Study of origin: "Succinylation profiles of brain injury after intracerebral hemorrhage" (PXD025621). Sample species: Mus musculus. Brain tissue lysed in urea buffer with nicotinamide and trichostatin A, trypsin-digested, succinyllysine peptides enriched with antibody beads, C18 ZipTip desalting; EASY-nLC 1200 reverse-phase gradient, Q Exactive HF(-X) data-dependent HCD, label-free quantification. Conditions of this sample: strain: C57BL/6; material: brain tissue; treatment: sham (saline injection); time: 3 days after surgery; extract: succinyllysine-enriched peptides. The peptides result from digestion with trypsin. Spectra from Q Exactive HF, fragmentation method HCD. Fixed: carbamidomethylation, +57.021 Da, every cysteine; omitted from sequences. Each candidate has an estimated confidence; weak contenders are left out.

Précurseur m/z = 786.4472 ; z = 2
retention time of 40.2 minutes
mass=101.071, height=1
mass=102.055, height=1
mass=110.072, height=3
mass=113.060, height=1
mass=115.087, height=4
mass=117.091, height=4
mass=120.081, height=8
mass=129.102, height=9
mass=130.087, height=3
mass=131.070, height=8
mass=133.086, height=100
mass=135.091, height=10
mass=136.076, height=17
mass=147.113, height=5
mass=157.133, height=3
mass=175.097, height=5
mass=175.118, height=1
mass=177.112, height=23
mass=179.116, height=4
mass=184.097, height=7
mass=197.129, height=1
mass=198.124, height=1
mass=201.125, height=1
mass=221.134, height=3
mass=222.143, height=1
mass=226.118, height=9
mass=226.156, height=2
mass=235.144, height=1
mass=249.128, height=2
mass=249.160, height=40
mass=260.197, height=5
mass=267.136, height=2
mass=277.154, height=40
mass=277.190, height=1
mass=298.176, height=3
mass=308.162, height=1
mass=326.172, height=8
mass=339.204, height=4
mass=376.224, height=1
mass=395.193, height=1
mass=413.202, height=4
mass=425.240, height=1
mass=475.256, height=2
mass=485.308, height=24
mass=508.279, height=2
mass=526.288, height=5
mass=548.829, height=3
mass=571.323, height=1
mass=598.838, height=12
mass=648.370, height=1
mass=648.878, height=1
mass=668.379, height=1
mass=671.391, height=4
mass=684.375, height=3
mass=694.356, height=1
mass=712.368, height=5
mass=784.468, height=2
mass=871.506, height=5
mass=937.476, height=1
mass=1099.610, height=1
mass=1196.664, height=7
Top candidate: LYVPK[+100.0160]SLWPQIK
Certainty: 0.99
Chemical formula: C77H118N16O19; Precursor mass error: +2.5 ppm; Cleavages seen: 9 of 11; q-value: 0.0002; Protein's organism: Mus musculus; Precursor neutral mass: 1570.880 Da; Stretches of unproven order: L1-Y2, P9-Q10
Interpreted peaks:
277.154	b(2)
249.160	a(2)
485.308	y(4)
136.076	imm(Y)
598.838	y(9)++
129.102	y(1)-H2O
1196.664	y(9)
147.113	y(1)
712.368	int. PK[+100.0160]SLW
871.506	y(7)
260.197	y(2)
526.288	int. PK[+100.0160]SL
413.202	int. PK[+100.0160]S
671.391	y(5)
339.204	int. PQI
130.087	y(1)-NH3
784.468	y(6)
376.224	b(3)
648.878	y(10)++ 13C
395.193	int. PK[+100.0160]S-H2O
1099.610	y(8)
101.071	imm(Q)
648.370	y(10)++
425.240	int. VPK[+100.0160]